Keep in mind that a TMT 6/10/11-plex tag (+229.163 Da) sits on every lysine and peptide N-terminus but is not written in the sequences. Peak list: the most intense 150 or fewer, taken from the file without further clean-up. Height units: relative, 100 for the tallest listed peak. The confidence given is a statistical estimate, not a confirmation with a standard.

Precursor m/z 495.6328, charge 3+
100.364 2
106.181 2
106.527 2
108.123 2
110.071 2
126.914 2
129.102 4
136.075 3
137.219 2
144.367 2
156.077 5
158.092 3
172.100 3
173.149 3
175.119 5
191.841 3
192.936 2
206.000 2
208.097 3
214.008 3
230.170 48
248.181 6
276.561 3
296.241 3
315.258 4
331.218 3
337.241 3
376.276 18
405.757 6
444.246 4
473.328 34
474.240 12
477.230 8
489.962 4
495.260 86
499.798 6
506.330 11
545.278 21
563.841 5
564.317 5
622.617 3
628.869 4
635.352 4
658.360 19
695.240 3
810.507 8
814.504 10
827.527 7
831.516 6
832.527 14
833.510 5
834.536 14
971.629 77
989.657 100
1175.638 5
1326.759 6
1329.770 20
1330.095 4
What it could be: {"EDALPTRPK": "99%"}
Mods: only the fixed ones; Formula: C60[13C]8H115N15[15N]2O19; Calculated monoisotopic mass: 1483.8764 Da; Mass error: +0.1 ppm; Backbone bonds with an ion: 6 of 8; Source protein: Forkhead box J3 (FOXJ3, A0A8C0YUM5); Residues: 285-293; Protein's organism: Canis lupus; Neutral mass: 1483.877 Da; Residues the ladder does not order: P5-R7
Explained peaks:
| m/z | ion |
|---|---|
| 230.170 | cleaved tag |
| 473.328 | y2 |
| 545.278 | b3 |
| 658.360 | b4 |
| 376.276 | y1 |
| 474.240 | b2 |
| 506.330 | y7++ |
| 810.507 | y5-NH3 |
| 827.527 | y5 |
| 405.757 | y5-NH3++ |
| 563.841 | y8++ |
| 489.962 | prec-NH3+++ |
| 331.218 | a1 |

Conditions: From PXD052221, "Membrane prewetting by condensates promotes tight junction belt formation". Species: Canis lupus familiaris. Conditions of this sample: strain: MDCK-II. The peptides result from digestion with trypsin. Spectra from Orbitrap Fusion Lumos.